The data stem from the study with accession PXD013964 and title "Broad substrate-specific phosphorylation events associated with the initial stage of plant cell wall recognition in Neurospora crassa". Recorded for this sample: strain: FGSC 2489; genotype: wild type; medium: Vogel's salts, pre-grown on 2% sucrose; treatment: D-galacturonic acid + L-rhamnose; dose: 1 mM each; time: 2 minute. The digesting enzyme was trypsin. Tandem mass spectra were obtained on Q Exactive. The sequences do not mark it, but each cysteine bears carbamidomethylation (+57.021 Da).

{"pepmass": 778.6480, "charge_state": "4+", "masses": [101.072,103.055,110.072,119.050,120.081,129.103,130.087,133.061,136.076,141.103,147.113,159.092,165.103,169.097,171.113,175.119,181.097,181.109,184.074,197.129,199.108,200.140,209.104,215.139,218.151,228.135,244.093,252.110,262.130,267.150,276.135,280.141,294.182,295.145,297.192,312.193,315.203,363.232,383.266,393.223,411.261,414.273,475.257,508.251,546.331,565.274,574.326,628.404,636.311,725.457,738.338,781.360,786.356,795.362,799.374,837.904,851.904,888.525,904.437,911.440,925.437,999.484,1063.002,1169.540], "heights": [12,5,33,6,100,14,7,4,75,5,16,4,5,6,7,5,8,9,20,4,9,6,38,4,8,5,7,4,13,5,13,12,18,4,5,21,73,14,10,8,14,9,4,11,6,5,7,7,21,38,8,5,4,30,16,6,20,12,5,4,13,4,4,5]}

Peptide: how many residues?
Its length is 28 residues.

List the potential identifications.
HAAIDGAYFGTSFHNIFFQVYPTLVPAK
Confidence: 0.99

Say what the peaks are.
immonium Q at 101.072; immonium H at 110.072; immonium F at 120.081; y1-H2O at 129.103; y1-NH3 at 130.087; immonium Y at 136.076; int PA-CO at 141.103; y1 at 147.113; int PA at 169.097; int PT-CO at 171.113; int PT-H2O at 181.097; a2 at 181.109; int VP at 197.129; int PT at 199.108; y2-H2O at 200.140; b2 at 209.104; int TL at 215.139; y2 at 218.151; int NI at 228.135; int DGA at 244.093; int HN at 252.110; b3-H2O at 262.130; int FF-CO at 267.150; int FQ at 276.135; b3 at 280.141; int PTL-H2O at 294.182; int FF at 295.145; y3-H2O at 297.192; int PTL at 312.193; y3 at 315.203; y7^2 at 363.232; b4 at 393.223; int PTLV at 411.261; y4 at 414.273; int YPTL at 475.257; b5 at 508.251; b6 at 565.274; y6 at 628.404; b7 at 636.311; y7 at 725.457; b14^2 at 738.338; b8-H2O at 781.360; b15-H2O^2 at 786.356; b15^2 at 795.362; b8 at 799.374; b16^2 at 851.904; y8 at 888.525; b17^2 at 925.437; b19^2 at 1063.002

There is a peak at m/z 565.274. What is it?
m/z 565.274 is labelled b6, which refers to the first 6 residues (HAAIDG), charge 1+.

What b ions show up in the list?
b2, b3, b4, b5, b6, b7, b8, b14, b15, b16, b17 and b19.